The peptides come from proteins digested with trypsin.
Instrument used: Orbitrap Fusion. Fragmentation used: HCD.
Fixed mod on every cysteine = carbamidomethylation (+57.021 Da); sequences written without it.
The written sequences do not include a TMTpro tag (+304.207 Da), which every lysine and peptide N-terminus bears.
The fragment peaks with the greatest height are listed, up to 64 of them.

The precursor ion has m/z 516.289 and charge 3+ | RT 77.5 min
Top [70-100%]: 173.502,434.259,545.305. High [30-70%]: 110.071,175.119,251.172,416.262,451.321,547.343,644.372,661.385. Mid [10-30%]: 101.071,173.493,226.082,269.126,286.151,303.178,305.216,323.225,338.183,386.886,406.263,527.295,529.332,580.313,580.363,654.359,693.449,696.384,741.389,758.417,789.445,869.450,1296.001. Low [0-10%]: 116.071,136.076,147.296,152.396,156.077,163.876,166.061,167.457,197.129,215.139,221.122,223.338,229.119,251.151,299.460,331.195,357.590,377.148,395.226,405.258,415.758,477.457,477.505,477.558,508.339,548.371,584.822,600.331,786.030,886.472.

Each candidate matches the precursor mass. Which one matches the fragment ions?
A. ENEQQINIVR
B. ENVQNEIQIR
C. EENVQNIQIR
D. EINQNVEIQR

D. Count the b and y ions that match: 2 for A, 3 for B, 3 for C and 11 for D.

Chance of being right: 0.99
Identified fragments:
175.119  y1 +R
303.178  y2 +Q
416.262  y3 +I
545.305  y4 +E
644.372  y5 +V
758.417  y6 +N
886.472  y7 +Q
434.259  b1 +E
547.343  b2 +I
661.385  b3 +N
789.445  b4 +Q
286.151  y2-NH3
527.295  y4-H2O
741.389  y6-NH3
869.450  y7-NH3
529.332  b2-H2O
406.263  a1
229.119  internal VE
101.071  imm(Q)
305.216  whole tag